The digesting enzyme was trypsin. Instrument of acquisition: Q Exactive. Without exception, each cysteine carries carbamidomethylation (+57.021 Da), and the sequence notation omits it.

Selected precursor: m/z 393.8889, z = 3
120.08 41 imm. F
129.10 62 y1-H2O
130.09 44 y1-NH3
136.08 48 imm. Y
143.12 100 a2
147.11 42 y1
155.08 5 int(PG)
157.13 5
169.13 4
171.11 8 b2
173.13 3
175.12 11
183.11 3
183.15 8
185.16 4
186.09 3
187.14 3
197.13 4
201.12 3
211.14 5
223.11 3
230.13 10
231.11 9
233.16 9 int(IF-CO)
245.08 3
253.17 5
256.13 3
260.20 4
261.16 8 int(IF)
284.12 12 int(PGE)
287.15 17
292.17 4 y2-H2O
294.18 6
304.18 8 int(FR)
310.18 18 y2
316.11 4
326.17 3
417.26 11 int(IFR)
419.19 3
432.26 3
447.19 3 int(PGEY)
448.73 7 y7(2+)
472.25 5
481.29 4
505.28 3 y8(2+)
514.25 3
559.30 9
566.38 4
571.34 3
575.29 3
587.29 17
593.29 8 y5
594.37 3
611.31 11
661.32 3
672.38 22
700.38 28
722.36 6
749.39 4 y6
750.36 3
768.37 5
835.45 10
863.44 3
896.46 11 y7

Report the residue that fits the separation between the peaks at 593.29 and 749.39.
The separation is 156.10, consistent with arginine (R) at residue mass 156.10.

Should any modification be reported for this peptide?
No modifications to list.

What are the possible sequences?
GIIFRPGEYK
Probability correct: 0.99
Other possibilities: none found